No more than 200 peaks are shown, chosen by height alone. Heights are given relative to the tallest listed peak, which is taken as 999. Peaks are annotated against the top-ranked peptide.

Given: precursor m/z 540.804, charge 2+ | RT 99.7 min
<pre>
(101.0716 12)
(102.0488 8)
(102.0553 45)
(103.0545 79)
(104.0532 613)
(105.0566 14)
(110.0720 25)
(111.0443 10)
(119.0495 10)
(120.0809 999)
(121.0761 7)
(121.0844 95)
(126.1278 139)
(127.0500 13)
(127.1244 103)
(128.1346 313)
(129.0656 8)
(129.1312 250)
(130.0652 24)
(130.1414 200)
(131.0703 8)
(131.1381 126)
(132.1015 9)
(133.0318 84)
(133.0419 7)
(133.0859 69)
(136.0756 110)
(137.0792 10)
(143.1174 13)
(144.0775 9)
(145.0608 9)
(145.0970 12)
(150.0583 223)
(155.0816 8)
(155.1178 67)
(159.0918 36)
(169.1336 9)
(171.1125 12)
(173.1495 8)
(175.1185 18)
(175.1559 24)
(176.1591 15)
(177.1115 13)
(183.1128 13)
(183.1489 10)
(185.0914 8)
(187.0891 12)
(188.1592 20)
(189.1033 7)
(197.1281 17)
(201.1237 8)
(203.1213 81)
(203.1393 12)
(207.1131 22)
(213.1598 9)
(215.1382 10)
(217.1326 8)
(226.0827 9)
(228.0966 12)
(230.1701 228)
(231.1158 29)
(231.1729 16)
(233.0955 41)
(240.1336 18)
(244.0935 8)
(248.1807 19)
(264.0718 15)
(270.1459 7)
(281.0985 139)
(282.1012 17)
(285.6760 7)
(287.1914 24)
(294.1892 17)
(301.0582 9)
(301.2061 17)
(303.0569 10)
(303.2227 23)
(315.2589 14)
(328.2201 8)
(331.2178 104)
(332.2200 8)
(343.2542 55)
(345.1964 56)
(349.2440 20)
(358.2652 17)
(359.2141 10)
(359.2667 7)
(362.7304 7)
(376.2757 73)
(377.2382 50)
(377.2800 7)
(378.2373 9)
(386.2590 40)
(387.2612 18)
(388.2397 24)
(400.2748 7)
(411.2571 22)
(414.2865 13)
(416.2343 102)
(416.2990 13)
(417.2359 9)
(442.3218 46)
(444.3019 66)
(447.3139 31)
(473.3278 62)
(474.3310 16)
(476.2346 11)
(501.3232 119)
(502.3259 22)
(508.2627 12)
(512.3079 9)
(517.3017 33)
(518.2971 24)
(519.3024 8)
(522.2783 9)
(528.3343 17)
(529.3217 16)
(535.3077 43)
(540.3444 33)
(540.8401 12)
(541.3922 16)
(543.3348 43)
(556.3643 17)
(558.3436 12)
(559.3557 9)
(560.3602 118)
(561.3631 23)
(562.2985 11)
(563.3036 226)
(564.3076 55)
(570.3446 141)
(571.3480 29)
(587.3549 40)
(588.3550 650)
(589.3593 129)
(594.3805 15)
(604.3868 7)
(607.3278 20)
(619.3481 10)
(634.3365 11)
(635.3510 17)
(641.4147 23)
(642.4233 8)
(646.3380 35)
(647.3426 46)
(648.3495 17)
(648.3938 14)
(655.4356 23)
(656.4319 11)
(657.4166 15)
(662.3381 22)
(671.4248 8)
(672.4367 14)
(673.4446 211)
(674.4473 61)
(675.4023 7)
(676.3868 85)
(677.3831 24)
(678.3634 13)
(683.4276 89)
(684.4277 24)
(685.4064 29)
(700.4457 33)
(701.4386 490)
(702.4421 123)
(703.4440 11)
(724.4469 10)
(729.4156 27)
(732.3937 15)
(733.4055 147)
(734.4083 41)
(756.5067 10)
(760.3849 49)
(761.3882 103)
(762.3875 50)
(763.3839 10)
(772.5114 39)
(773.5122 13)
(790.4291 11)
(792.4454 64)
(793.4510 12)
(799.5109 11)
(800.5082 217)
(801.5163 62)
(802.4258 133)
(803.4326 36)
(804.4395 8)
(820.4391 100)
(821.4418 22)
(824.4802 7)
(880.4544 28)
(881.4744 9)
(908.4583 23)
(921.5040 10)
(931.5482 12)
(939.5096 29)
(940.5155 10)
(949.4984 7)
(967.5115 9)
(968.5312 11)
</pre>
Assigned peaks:
  104.0532 Imm-M
  105.0566 Imm-M 13C
  126.1278 reporter ion
  127.1244 reporter ion
  128.1346 reporter ion
  129.1312 reporter ion
  130.1414 reporter ion
  131.1381 reporter ion
  150.0583 y1
  230.1701 whole tag
  231.1729 whole tag 13C
  281.0985 y2
  282.1012 y2 13C
  303.2227 a1
  331.2178 b1
  332.2200 b1 13C
  444.3019 b2
  473.3278 a3
  474.3310 a3 13C
  501.3232 b3
  502.3259 b3 13C
  560.3602 a4
  561.3631 a4 13C
  570.3446 b4-H2O
  571.3480 b4-H2O 13C
  588.3550 b4
  589.3593 b4 13C
  673.4446 a5
  674.4473 a5 13C
  683.4276 b5-H2O
  684.4277 b5-H2O 13C
  701.4386 b5
  702.4421 b5 13C
  703.4440 b5 13C2
  772.5114 a6
  773.5122 a6 13C
  800.5082 b6
  801.5163 b6 13C
  931.5482 b7
Plausible peptides: {"(tmt)-TLGSIVMM": "99%"}
Elemental formula: C44[13C]4H86N9[15N]O13S2 | Backbone bonds with an ion: 7 of 7 | Source protein: Complement factor H (CFH, Q28085) | Protein positions: 58-65 | Species: Bos taurus | Observed mass: 1079.593 Da | Stretches of unproven order: none

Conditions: The sample was taken from Bos taurus. Naturally occurring bovine mastitis was studied by quantifying milk and serum proteome changes in healthy cows, cows with subclinical mastitis and cows with clinical mastitis. Samples from individual cows were TMT sixplex labelled together with a pooled internal standard and analysed by shotgun LC-MS/MS; these runs are the serum sets. Conditions of this sample: material: serum. Digested with trypsin. Instrument | Q Exactive.